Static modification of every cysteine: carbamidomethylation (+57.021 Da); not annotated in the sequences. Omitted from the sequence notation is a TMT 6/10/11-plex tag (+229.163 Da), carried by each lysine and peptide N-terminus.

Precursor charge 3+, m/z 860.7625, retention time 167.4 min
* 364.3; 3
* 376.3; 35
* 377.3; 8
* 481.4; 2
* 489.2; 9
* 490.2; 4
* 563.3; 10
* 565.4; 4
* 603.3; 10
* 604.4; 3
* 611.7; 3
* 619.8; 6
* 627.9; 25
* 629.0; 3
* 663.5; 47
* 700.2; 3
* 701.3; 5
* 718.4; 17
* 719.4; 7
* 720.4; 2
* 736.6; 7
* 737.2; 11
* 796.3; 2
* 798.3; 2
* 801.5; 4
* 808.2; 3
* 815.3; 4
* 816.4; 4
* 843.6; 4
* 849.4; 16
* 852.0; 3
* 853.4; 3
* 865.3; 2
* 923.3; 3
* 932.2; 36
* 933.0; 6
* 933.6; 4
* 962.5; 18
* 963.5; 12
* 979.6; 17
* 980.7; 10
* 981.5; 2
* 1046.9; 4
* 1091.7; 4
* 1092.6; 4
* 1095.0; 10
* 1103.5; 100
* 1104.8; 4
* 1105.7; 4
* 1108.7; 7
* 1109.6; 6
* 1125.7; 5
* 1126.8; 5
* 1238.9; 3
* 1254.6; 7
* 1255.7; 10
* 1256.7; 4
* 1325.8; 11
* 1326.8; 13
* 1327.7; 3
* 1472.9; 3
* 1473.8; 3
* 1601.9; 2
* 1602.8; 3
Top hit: TAYSYFYEAFENFDNLK
Assignment confidence: 0.99
Precursor mass error: +1.2 ppm | Share of listed intensity explained: 62% | Bond coverage: 12 of 16 | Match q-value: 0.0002 | Protein match: 26S proteasome non-ATPase regulatory subunit 11 (PAPYR_1388, A0ABQ8UUI3) | Species: Paratrimastix pyriformis | Observed mass: 2579.266 Da
Interpreted peaks:
b9^2: 663.5
b13^2: 932.2
y1: 376.3
b8^2: 627.9
b6: 962.5
y4: 718.4
y6: 979.6
b12-18^2: 849.4
y9: 1326.8
b6 13C: 963.5
b10^2: 737.2
b9: 1325.8
b7^2: 563.3
y3: 603.3
y8: 1255.7
y6 13C: 980.7
y2: 489.2
y1 13C: 377.3
y7: 1108.7
b8: 1254.6
y7 13C: 1109.6
y7-17: 1091.7
y8 13C: 1256.7
b3: 565.4
b5: 815.3
y7-17 13C: 1092.6
b10: 1472.9
y9 13C: 1327.7
y3 13C: 604.4
b10 13C: 1473.8

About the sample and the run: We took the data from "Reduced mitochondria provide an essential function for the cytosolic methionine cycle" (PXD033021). The sample was obtained from Paratrimastix pyriformis. Sample conditions: material: cells; tmt channels: differential centrifugation subcellular fractions (LOPIT). Digestion enzyme: trypsin. Note that the data were acquired on Orbitrap Fusion with CID fragmentation. Fragment tolerance: 0.5 m/z.